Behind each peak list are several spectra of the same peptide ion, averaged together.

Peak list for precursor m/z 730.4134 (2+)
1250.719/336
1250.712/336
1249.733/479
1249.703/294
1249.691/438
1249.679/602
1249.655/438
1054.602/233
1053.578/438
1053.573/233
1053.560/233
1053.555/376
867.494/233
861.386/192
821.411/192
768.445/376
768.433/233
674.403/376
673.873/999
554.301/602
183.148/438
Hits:
#1 IPPVGEVLTPFYK: 99%
PTMs: none
Chemical formula: C72H110N14O18
Share of listed intensity explained: 46%
Assigned peaks:
183.148 → a2+
554.301 → y4+
673.873 → y12++
674.403 → b7-H2O+
768.433 → y6+
867.494 → y7+
1053.560 → y9+
1249.679 → y11+

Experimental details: The sample comes from Zea mays. These are CID spectra.